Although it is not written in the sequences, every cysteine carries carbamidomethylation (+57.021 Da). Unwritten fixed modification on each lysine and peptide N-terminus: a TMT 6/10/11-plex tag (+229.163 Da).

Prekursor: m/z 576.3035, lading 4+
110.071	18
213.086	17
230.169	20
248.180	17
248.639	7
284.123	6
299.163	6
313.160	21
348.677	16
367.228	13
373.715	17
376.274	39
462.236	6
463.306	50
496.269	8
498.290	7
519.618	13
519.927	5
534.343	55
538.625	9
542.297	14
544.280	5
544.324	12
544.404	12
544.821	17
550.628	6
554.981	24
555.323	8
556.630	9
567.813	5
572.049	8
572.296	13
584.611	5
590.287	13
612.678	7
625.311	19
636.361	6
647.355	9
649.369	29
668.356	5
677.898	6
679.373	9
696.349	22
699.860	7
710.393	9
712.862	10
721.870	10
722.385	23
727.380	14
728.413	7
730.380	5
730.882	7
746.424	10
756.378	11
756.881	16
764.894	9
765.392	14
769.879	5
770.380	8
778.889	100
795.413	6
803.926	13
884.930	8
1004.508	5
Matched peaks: {"y1": 376.274, "y2": 463.306, "y3": 534.343, "y4": 649.369, "y5": 746.424, "y5^2": 373.715, "y13^2": 803.926, "b1": 367.228, "b2": 496.269, "b2^2": 248.639, "b3": 625.311, "b3^2": 313.160, "b4": 696.349, "b4^2": 348.677, "b8^2": 572.296, "b11^2": 721.870, "b12^2": 778.889, "b14^2": 884.930, "b14^3": 590.287, "y5-18": 728.413, "y13-17^2": 795.413, "b11-18^2": 712.862, "b12-18^2": 769.879, "b12-17^2": 770.380, "a4": 668.356, "precursor-17^4": 572.049, "internal-PN[Deamidated]": 213.086, "internal-PN[Deamidated]A": 284.123, "imm. H": 110.071, "intact tag": 230.169}
Candidate peptides:
1. HEEAPGHRPTTNPN[Deamidated]ASK - 0.99
PTMs: deamidation on N14
Formula: C92[13C]8H158N28[15N]2O32
Calculated mass: 2301.1868 Da
Backbone bonds with an ion: 11 of 16
Protein match: Cysteine and glycine-rich protein 1 (CSRP1, A0ABI7W8H2)
Position in protein: 146-162
Observed mass: 2301.185 Da
Order taken from the database: P5-R8, P9-T11

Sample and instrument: Origin (species): Felis catus. The sample: material: kidney cortex. Digestion: trypsin. The data come from Orbitrap Fusion Lumos.